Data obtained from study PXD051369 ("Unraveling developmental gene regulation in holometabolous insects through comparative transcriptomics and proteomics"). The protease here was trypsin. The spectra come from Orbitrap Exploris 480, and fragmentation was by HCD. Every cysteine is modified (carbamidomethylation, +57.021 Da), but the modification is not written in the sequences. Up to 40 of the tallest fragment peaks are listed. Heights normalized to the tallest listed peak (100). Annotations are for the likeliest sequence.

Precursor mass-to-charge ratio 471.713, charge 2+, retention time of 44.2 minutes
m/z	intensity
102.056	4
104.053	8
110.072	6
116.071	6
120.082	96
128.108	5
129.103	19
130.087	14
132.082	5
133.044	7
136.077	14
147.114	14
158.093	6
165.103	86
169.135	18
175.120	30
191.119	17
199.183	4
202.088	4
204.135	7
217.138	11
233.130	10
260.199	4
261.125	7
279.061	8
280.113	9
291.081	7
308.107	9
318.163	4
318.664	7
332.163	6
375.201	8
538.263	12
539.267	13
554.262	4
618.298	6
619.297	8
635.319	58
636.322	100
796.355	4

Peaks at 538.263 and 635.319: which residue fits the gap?
Between the peaks lies a gap of 97.056, matching proline (P), for which the residue mass is 97.053.

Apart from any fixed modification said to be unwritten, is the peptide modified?
No, none to report.

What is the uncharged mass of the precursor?
M = (m/z − 1.00728) × 2 = 941.411 Da.

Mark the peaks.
{"102.056": "imm(E)", "120.082": "imm(F)", "133.044": "imm(C(cam))", "136.077": "imm(Y)", "158.093": "y1-NH3", "175.120": "y1", "261.125": "y4-NH3++", "280.113": "a2", "308.107": "b2", "318.163": "y5++", "332.163": "int PYA", "375.201": "y3", "538.263": "y4", "618.298": "y5-NH3", "635.319": "y5"}

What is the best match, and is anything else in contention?
FCPYAER (0.95)

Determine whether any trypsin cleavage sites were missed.
No site was missed.

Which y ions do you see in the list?
y1, y3, y4 and y5.

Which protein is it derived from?
Glutathione S-transferase omega 1 (692819, Q2F689), residues 26 to 32.

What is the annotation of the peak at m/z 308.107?
Ion b2 is the peak at m/z 308.107: the first 2 residues (FC), charge 1+.